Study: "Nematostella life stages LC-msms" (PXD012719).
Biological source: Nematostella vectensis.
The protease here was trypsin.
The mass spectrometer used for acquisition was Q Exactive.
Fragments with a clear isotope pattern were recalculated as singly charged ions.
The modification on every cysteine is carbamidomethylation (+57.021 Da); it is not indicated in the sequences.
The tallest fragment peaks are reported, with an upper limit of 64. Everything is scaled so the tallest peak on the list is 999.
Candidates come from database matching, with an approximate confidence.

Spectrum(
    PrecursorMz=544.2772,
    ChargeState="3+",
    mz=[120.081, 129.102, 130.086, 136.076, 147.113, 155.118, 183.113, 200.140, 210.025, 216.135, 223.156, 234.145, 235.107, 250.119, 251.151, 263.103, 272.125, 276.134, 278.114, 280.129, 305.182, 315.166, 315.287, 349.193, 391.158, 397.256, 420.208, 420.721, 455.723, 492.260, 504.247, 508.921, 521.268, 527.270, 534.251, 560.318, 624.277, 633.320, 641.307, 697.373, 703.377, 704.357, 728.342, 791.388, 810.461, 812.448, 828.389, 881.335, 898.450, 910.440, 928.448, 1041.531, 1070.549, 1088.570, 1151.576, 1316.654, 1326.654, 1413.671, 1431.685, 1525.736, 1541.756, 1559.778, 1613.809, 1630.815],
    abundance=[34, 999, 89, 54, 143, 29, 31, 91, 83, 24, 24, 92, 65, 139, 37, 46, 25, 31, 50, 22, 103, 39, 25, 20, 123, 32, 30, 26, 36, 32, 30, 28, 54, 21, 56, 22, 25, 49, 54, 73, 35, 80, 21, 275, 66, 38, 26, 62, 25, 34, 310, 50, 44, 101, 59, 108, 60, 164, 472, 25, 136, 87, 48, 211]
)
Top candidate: AKDFQIHSAVNDASK, 99%
Theoretical neutral mass: 1629.8111 Da
Matched intensity: 78%
Bond coverage: 13 of 14
Protein: Voltage-dependent anion-selective channel protein 2 (NEMVEDRAFT_v1g194326, A7SWS9)
Position in protein: 176-190
Protein's organism: Nematostella vectensis
Residues whose order the peaks leave open: F4-Q5
Assigned peaks: immonium F at 120.081; y1-H2O at 129.102; y1-NH3 at 130.086; y1 at 147.113; b2-NH3 at 183.113; b2 at 200.140; y2-H2O at 216.135; int(IH-CO) at 223.156; y2 at 234.145; int(DF-CO) at 235.107; int(IH) at 251.151; int(DF) at 263.103; int(FQ) at 276.134; y3 at 305.182; b3 at 315.166; int(DFQ) at 391.158; y4 at 420.208; b7++ at 420.721; b8-NH3++ at 455.723; int(DFQI) at 504.247; y10++ at 521.268; y5 at 534.251; y6 at 633.320; b6 at 703.377; y7 at 704.357; y8 at 791.388; b8-NH3 at 910.440; y9 at 928.448; y10 at 1041.531; y11-H2O at 1151.576; y12 at 1316.654; b12 at 1326.654; y13-H2O at 1413.671; y13 at 1431.685; y14-H2O at 1541.756; y14 at 1559.778; prec at 1630.815